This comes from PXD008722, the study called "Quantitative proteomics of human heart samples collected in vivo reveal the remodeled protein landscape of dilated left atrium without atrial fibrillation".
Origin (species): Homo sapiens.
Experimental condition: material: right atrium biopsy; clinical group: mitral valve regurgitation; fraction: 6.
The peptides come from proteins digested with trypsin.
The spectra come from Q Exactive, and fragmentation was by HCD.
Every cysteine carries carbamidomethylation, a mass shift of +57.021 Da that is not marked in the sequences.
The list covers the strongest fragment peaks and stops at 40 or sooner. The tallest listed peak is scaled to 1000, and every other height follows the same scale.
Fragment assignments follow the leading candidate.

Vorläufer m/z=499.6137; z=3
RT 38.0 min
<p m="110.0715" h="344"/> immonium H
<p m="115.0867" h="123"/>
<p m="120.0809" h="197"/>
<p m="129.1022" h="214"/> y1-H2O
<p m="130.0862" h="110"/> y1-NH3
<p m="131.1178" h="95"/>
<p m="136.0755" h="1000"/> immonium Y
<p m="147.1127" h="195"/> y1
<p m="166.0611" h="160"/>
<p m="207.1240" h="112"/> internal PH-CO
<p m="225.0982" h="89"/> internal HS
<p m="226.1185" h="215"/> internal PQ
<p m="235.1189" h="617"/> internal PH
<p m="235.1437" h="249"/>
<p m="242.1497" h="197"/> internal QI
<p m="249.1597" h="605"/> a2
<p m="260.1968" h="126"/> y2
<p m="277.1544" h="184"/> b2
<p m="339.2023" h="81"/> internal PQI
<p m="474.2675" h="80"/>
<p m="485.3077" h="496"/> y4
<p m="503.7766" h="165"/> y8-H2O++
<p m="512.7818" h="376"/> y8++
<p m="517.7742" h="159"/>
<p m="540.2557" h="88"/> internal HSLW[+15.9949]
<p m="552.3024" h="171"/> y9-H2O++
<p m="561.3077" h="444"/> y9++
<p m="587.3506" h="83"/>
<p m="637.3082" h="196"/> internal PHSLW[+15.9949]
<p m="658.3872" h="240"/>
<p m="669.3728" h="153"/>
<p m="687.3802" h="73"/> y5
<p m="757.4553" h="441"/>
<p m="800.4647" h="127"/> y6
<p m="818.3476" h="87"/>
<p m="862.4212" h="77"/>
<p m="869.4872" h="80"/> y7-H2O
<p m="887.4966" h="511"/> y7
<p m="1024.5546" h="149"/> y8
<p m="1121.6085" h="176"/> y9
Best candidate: LYVPHSLW[+15.9949]PQIK (highly likely, 90%)
Elemental formula: C73H109N17O17 | Precursor error: +0.4 ppm | Intensity explained: 77% | Cleavages seen: 9 of 11 | From protein: Delta-1-pyrroline-5-carboxylate dehydrogenase, mitochondrial (ALDH4A1, P30038) | Position in protein: 354-365 | Protein's organism: Homo sapiens | Residues the ladder does not order: L1-Y2, P9-Q10